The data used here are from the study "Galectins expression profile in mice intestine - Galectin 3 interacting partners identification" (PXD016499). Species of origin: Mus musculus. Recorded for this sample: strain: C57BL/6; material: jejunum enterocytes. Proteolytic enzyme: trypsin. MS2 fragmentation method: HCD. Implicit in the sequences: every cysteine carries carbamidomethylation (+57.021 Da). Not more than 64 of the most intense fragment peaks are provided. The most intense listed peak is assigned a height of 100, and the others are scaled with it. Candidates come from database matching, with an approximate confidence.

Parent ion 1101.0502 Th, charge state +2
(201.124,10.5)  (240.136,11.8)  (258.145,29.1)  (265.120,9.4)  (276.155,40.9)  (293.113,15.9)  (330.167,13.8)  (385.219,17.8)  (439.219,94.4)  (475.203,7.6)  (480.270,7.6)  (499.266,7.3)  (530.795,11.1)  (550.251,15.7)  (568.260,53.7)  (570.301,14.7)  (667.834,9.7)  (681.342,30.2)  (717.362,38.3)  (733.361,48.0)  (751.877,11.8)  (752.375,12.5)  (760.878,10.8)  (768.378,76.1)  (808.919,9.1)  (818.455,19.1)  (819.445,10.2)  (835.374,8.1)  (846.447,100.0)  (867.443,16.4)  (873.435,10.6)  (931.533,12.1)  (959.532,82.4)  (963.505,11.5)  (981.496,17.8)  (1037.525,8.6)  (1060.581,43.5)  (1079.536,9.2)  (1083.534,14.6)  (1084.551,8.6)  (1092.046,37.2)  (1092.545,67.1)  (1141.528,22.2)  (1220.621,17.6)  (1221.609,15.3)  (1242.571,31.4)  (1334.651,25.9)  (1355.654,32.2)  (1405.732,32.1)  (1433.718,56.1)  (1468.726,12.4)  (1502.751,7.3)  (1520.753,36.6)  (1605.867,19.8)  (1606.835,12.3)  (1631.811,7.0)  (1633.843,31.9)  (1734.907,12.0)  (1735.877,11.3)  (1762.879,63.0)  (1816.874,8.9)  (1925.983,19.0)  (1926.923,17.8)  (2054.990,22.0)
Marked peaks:
SL internal: 201.124
y2-H2O: 258.145
EY-CO internal: 265.120
y2: 276.155
EY internal: 293.113
SLE internal: 330.167
b3: 385.219
y3: 439.219
b4: 499.266
b9++: 530.795
y4-H2O: 550.251
y4: 568.260
b5: 570.301
b11++: 667.834
y5: 681.342
b12++: 717.362
b6: 733.361
b13-H2O++: 751.877
b13-NH3++: 752.375
b13++: 760.878
y6: 768.378
b14-NH3++: 808.919
a7: 818.455
b7: 846.447
y7: 867.443
b15-NH3++: 873.435
a8: 931.533
b8: 959.532
y8: 981.496
b9: 1060.581
p-H2O++: 1092.046
p-NH3++: 1092.545
y9: 1141.528
b10: 1220.621
y10: 1242.571
b11: 1334.651
y11: 1355.654
a12: 1405.732
b12: 1433.718
y12: 1468.726
b13-H2O: 1502.751
b13: 1520.753
y13: 1631.811
b14: 1633.843
b15: 1762.879
y15: 1816.874
b17: 2054.990
Interpretation: RVENAYILTCNVSLEYEK
Assignment confidence: near certain, 99%
Modifications: only the fixed ones
Molecular formula: C96H153N25O32S
Calculated mass: 2200.0834 Da
Precursor error: +1.1 ppm
Share of listed intensity explained: 87%
Bond coverage: 15 of 17
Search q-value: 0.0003
Protein: T-complex protein 1 subunit zeta (Cct6a, P80317)
Residues: 224-241
Organism: Mus musculus
Observed mass: 2200.086 Da